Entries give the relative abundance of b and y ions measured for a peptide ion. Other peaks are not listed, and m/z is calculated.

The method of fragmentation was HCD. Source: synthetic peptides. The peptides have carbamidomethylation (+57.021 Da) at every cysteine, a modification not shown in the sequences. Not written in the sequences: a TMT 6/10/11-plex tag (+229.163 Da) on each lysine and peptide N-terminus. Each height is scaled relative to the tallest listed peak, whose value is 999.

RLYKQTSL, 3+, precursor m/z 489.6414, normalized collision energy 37
132.102 719 y1+
193.639 440 b1++
219.134 999 y2+
386.271 440 b1+
510.342 959 b4++
574.371 459 b5++
624.895 280 b6++
662.419 879 b3+
668.411 240 b7++
805.498 220 y5+
968.561 280 y6+
1081.646 180 y7+

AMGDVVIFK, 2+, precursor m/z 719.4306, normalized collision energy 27
301.207 340 b1+
376.276 470 y1+
432.248 290 b2+
489.269 100 b3+
523.344 390 y2+
604.296 999 b4+
636.428 350 y3+
703.365 290 b5+
735.497 350 y4+
802.433 440 b6+
834.565 749 y5+
915.517 360 b7+
1006.613 230 y7+
1062.586 230 b8+
1137.654 220 y8+

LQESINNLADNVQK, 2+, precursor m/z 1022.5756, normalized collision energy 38
343.254 779 b1+
376.276 999 y1+
471.313 579 b2+
504.334 659 y2+
600.355 659 b3+
603.403 220 y3+
687.387 649 b4+
717.446 559 y4+
800.472 260 b5+
832.473 190 y5+
903.510 230 y6+
914.514 240 b6+
1016.594 80 y7+
1028.557 300 b7+
1130.637 60 y8+
1141.641 130 b8+
1212.679 70 b9+
1244.680 80 y9+
1327.706 120 b10+
1357.764 20 y10+
1441.748 50 b11+
1444.796 30 y11+
1540.817 20 b12+
1573.838 20 y12+

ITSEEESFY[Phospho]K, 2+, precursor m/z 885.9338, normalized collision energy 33
343.254 999 b1+
376.276 519 y1+
444.302 400 b2+
531.334 230 b3+
619.305 230 y2+
660.377 430 b4+
766.374 220 y3+
789.419 350 b5+
853.406 579 y4+
918.462 440 b6+
982.448 140 y5+
1005.494 200 b7+
1111.491 170 y6+
1152.562 120 b8+
1240.534 70 y7+
1327.566 170 y8+
1395.592 90 b9+
1428.613 440 y9+

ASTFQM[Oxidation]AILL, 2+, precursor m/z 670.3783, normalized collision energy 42
132.102 20 y1+
245.186 120 y2+
301.207 80 b1+
388.239 100 b2+
489.287 809 b3+
636.355 899 b4+
764.414 999 b5+
911.449 220 b6+
982.487 170 b7+

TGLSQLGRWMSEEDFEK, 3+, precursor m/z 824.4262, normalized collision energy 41
331.218 260 b1+
376.276 999 y1+
388.239 290 b2+
501.323 400 b3+
505.318 260 y2+
521.814 270 b8++
588.355 230 b4+
652.387 779 y3+
716.414 599 b5+
723.890 80 b11++
767.414 220 y4+
788.411 80 b12++
829.498 170 b6+
852.932 130 b13++
886.520 110 b7+
896.456 180 y5+
910.446 669 b14++
1048.501 70 b16++
1071.030 70 y16++
1112.531 200 y7+
1243.571 110 y8+

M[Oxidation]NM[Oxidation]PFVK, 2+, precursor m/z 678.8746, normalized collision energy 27
376.276 999 y1+
377.206 490 b1+
475.344 260 y2+
491.249 150 b2+
622.413 50 y3+
638.284 400 b3+
719.465 919 y4+
866.501 90 y5+
882.405 50 b5+
980.544 130 y6+
981.474 150 b6+

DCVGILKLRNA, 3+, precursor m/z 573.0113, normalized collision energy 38
204.098 110 y2+
345.197 739 b1+
360.199 80 y3+
415.774 60 y5++
472.316 60 y6++
473.283 100 y4+
505.228 749 b2+
557.369 180 y8++
604.296 240 b3+
606.903 80 y9++
622.875 759 b7++
661.318 999 b4+
679.418 290 b8++
686.918 649 y10++
774.402 509 b5+
830.541 110 y5+
887.486 140 b6+
943.625 130 y6+
1113.731 190 y8+

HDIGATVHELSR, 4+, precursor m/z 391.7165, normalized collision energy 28
175.119 90 y1+
184.118 270 b1++
241.632 549 b2++
262.151 90 y2+
298.174 60 b3++
321.172 579 y5++
326.684 190 b4++
354.196 40 b8+++
362.203 110 b5++
367.229 430 b1+
370.706 120 y6++
375.235 310 y3+
397.210 30 b9+++
412.727 130 b6++
421.230 200 y7++
456.749 120 y8++
462.261 20 b7++
482.256 999 b2+
485.259 739 y9++
504.278 629 y4+
530.790 10 b8++
541.801 60 y10++
595.340 30 b3+
599.315 10 y11++
641.337 609 y5+
652.362 50 b4+
723.399 70 b5+
740.405 120 y6+
824.446 70 b6+
841.453 70 y7+
969.511 30 y9+

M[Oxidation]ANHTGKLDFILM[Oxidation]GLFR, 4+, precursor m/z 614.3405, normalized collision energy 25
175.119 80 y1+
350.176 480 b4++
376.710 160 y6++
377.206 80 b1+
400.700 480 b5++
405.562 80 b7+++
429.210 40 b6++
443.257 200 b8+++
481.599 999 b9+++
492.293 280 y4+
530.622 440 b10+++
562.286 120 b3+
568.317 879 b11+++
586.006 80 y13+++
606.011 440 b12+++
631.692 160 y14+++
639.328 400 y5+
655.023 200 b13+++
674.030 120 b14+++
699.345 80 b4+
711.725 80 b15+++
721.895 80 b9++
752.412 440 y6+
795.429 120 b10++
799.471 40 y11++
827.981 799 y12++
851.971 160 b11++
865.496 120 y7+
878.505 639 y13++
947.035 40 y14++
1012.565 360 y8+
1127.592 80 y9+

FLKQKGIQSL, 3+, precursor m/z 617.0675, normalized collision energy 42
132.102 254 y1+
219.134 206 y2+
347.193 79 y3+
377.239 999 b1+
424.294 286 b3++
488.323 174 b4++
490.323 428 b2+
666.952 174 b5++
680.440 254 y8++
695.463 412 b6++
736.982 476 y9++
752.005 127 b7++
816.034 95 b8++
874.556 270 y6+
975.639 79 b4+
1002.615 222 y7+

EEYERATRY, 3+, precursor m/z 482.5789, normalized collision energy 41
182.081 120 y1+
333.688 40 y5++
338.182 50 y2+
359.213 450 b1+
398.209 200 y6++
439.230 90 y3+
468.735 120 b5++
479.741 80 y7++
488.255 999 b2+
510.267 350 y4+
544.262 80 y8++
554.777 120 b7++
651.319 380 b3+
780.361 160 b4+

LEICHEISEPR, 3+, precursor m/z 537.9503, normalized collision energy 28
175.119 30 y1+
272.172 949 y2+
401.214 20 y3+
434.220 200 y7++
441.739 340 b5++
472.297 130 b2+
488.246 250 y4+
506.260 999 b6++
514.235 50 y8++
562.802 290 b7++
570.777 40 y9++
585.381 190 b3+
601.330 490 y5+
606.318 120 b8++
670.840 420 b9++
730.373 350 y6+
745.412 360 b4+
867.432 90 y7+
882.471 30 b5+
1011.513 10 b6+
1027.463 20 y8+